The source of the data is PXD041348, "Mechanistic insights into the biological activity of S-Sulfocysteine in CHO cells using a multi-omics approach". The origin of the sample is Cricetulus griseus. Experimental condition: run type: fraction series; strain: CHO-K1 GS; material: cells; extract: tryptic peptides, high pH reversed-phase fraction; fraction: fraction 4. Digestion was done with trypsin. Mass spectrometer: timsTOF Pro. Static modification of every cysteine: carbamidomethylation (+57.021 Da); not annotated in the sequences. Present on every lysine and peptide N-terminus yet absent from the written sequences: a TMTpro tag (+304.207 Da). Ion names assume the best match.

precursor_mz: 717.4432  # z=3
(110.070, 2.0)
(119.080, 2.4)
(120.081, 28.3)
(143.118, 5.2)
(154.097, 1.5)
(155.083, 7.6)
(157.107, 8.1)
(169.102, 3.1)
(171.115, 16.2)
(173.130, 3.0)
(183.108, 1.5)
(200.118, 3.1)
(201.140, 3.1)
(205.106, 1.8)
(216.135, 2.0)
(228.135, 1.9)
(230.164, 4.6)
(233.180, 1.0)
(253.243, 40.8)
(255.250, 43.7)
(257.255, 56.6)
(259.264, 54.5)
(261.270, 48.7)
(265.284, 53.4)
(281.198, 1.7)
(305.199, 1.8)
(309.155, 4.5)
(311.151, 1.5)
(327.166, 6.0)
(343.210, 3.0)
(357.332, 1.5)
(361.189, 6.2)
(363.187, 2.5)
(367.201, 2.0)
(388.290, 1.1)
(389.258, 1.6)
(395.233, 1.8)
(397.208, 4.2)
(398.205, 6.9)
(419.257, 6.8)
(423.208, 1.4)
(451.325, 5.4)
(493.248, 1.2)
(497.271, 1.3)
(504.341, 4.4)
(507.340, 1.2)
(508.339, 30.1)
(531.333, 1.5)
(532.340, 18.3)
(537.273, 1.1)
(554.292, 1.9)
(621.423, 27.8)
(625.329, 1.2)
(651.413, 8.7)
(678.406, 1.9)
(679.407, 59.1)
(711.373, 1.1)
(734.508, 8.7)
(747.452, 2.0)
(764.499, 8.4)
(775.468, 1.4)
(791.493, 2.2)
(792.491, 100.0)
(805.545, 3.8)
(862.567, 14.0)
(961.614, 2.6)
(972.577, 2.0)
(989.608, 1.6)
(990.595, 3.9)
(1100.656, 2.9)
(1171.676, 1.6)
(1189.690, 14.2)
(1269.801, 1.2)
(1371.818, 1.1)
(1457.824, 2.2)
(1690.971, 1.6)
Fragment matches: {"imm. F": 120.081, "int AVG": 228.135, "int PTQ-H2O": 309.155, "int PTQ": 327.166, "int PTQA": 398.205, "b1": 419.257, "y1": 451.325, "int PTQAV": 497.271, "a2": 504.341, "y2": 508.339, "b2": 532.340, "int PTQAVG": 554.292, "y3": 621.423, "a3": 651.413, "b3": 679.407, "y4": 734.508, "a4": 764.499, "b4-NH3": 775.468, "b4": 792.491, "y5": 805.545, "y6": 862.567, "b6-H2O": 972.577, "b6": 990.595, "b8-H2O": 1171.676, "b8": 1189.690}
Candidates, best first:
1. NLFIPTQAVGAIIGK - 99%
Mods: only the fixed ones; Chemical formula: C88[13C]14H170N20[15N]4O25; Calculated monoisotopic mass: 2149.3120 Da; Precursor error: -2.0 ppm; Share of listed intensity explained: 47%; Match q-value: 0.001; Order taken from the database: P5-T6, Q7-A8